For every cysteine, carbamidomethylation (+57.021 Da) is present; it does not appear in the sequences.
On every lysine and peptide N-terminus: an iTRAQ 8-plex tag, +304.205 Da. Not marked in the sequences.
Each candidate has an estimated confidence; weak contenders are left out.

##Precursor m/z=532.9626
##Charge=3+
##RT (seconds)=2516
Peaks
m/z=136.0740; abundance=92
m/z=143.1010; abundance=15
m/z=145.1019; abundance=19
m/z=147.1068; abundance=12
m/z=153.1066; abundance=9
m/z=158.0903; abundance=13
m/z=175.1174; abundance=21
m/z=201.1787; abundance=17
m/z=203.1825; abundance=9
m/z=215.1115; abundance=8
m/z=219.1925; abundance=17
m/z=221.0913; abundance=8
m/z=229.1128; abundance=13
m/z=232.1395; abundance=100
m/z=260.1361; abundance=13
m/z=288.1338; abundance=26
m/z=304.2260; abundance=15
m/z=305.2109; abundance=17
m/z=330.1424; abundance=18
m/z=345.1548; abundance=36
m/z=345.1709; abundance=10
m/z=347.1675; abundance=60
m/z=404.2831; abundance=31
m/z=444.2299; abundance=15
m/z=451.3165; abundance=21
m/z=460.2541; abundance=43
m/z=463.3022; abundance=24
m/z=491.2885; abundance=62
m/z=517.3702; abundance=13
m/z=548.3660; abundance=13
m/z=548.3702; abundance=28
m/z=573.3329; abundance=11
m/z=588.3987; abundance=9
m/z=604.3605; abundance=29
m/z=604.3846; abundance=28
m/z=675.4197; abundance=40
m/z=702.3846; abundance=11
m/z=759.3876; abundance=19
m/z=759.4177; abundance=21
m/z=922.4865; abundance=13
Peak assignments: {"y2": 232.1395, "imm Y": 136.0740, "b1": 491.2885, "y3": 347.1675, "y4": 460.2541, "b3": 675.4197, "b2": 604.3846, "a1": 463.3022, "y1": 175.1174, "y7": 759.3876, "y3-NH3": 330.1424, "whole tag": 305.2109, "y1-NH3": 158.0903, "y5": 573.3329, "y6": 702.3846, "internal YG": 221.0913, "y2-NH3": 215.1115}
First choice: WLAYGEIIN[+0.9840]GR
Confidence: 0.99
Modifications: deamidation on N9
Error: +2.8 ppm
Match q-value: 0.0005
Protein's organism: Arachis hypogaea
Precursor neutral mass: 1595.866 Da

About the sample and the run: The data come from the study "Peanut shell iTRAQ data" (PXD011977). Material from Arachis hypogaea was analysed. Sample conditions: run type: fraction series; material: shell; extract: high-pH reversed-phase peptide fraction; itraq channels: mixed treatment conditions. Protease: trypsin. MS instrument: TripleTOF 5600.